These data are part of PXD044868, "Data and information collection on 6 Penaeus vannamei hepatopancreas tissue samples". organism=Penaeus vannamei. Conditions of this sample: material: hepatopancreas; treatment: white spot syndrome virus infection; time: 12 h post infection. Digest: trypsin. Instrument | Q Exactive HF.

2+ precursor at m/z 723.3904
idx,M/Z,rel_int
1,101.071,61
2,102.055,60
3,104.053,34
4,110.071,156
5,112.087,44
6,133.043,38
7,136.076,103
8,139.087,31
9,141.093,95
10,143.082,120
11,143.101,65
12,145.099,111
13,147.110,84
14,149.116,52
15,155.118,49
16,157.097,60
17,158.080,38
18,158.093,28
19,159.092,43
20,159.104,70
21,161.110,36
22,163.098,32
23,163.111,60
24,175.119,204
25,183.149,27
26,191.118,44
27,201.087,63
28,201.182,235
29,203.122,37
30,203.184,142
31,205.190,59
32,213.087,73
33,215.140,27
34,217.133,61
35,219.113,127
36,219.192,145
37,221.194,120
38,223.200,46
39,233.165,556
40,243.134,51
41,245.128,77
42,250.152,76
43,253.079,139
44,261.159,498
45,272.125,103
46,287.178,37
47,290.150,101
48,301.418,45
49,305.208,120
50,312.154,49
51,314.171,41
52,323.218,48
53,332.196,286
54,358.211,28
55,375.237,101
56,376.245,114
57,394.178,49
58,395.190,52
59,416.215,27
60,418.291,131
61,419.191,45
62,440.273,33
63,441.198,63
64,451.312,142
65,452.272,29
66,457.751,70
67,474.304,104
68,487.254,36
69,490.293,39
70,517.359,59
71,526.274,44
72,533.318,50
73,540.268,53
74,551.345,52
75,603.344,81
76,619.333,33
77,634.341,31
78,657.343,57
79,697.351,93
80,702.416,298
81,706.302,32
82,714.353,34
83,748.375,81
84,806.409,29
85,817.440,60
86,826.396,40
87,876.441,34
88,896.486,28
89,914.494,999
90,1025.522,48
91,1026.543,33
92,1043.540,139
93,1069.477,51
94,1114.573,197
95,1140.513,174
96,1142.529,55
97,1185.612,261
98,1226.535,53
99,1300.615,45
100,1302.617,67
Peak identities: 102.055 -> immonium E | 112.087 -> immonium R-NH3 | 143.082 -> int AA | 158.093 -> y1-NH3 | 175.119 -> y1 | 191.118 -> int FA-CO | 201.087 -> int AE | 213.087 -> int PD | 219.113 -> int FA | 233.165 -> a2 | 245.128 -> y2-NH3 | 261.159 -> b2 | 272.125 -> int AAE | 290.150 -> int FAA | 312.154 -> int PDV | 332.196 -> b3 | 358.211 -> y3-NH3 | 375.237 -> y3 | 419.191 -> int FAAE | 441.198 -> int EPDV | 457.751 -> y8 2+ | 474.304 -> y4 | 540.268 -> int PDVEV | 603.344 -> y5 | 702.416 -> y6 | 817.440 -> y7 | 896.486 -> y8-H2O | 914.494 -> y8 | 1025.522 -> y9-H2O | 1043.540 -> y9 | 1114.573 -> y10 | 1185.612 -> y11
Possible identities:
- LFAAEPDVEVLSR | very strong, 99%
Mods: none
Elemental formula: C65H104N16O21
Calculated monoisotopic mass: 1444.7562 Da
Mass error: +6.9 ppm
Explained intensity: 53%
Bond coverage: 10 of 12
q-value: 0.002
Measured neutral mass: 1444.766 Da
Residues whose order the peaks leave open: L1-F2, L11-S12